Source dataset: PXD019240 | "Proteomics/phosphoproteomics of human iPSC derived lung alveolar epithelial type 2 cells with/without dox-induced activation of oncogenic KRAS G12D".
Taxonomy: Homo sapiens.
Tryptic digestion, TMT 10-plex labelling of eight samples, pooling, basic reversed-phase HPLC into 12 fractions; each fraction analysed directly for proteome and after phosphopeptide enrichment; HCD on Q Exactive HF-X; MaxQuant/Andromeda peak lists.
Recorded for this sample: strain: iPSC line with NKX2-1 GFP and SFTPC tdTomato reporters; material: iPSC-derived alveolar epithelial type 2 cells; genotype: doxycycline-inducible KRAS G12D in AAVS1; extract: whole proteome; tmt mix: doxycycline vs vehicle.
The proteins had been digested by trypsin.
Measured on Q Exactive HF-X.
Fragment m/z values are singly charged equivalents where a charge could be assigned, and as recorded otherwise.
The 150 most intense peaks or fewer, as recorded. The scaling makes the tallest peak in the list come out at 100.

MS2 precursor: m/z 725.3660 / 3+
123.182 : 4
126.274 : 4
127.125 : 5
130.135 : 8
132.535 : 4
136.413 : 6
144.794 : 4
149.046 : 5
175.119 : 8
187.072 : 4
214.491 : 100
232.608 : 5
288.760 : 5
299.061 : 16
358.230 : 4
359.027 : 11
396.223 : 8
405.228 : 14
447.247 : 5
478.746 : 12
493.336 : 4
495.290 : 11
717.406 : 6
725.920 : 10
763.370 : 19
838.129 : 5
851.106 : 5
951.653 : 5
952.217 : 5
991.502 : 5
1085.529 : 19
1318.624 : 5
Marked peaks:
| m/z | ion |
|---|---|
| 127.13 | reporter ion |
| 130.14 | reporter ion |
| 175.12 | y1 |
| 358.23 | b1 |
| 396.22 | b5-18^2 |
| 405.23 | b5^2 |
| 478.75 | b6^2 |
| 495.29 | b2 |
| 763.37 | y7 |
| 1085.53 | b7 |
Peptide: (tmt)-QHLSNM(ox)EVQVASQSSQR (prob. 90%)
Mods: a TMT 6/10/11-plex tag on the N-terminus and oxidation on M6; Formula: C85[13C]4H149N28[15N]O32S; Theoretical neutral mass: 2173.0749 Da; Mass error: +0.6 ppm; Explained intensity: 32%; Backbone bonds with an ion: 7 of 16; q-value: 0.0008; Observed mass: 2173.076 Da; Order taken from the database: L3-N5, V8-V10, A11-Q16